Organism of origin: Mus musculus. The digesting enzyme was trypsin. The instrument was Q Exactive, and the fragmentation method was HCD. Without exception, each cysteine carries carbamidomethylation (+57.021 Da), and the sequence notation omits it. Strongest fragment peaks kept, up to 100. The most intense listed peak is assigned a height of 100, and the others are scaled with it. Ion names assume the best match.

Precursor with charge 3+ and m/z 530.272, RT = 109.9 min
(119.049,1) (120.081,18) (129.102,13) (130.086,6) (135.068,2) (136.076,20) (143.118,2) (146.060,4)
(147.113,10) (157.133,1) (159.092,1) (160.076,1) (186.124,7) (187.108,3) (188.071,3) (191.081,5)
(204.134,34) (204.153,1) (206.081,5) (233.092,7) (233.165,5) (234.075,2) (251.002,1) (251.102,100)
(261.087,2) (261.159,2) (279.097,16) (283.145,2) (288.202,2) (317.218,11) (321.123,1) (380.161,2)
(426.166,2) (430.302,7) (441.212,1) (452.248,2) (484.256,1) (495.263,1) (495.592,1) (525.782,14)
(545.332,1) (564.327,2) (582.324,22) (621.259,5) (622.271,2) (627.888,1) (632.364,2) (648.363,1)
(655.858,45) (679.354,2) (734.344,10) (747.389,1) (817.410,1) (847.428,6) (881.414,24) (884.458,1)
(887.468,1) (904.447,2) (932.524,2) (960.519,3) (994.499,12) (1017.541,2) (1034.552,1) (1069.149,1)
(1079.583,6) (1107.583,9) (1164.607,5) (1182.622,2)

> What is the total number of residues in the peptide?
It has 13 residues.

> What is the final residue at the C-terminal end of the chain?
K, lysine.

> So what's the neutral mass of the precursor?
The expression (m/z − 1.00728) × 3 evaluates to 1587.794 Da.

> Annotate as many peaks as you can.
Imm-F (120.081), y1-H2O (129.102), y1-NH3 (130.086), Imm-Y (136.076), y1 (147.113), y2-H2O (186.124), y2-NH3 (187.108), y2 (204.134), internal-FL-CO (233.165), a2 (251.102), b2-H2O (261.087), internal-FL (261.159), b2 (279.097), y3 (317.218), b3 (426.166), y4 (430.302), y8^2+ (452.248), y9^2+ (525.782), y5 (545.332), internal-FLFR (564.327), y10^2+ (582.324), y6 (632.364), y11^2+ (655.858), y7 (747.389)

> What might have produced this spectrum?
DYFLFRDSDILGK
Match probability: 0.99

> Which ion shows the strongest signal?
m/z 251.102, ion a2, the first 2 residues (DY), charge 1+, minus CO.

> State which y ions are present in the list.
y1, y2, y3, y4, y5, y6, y7, y8, y9, y10 and y11.

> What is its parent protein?
10 kDa heat shock protein, mitochondrial (Hspe1, Q64433), residues 87 to 99; number of other genes with the same peptide: 1.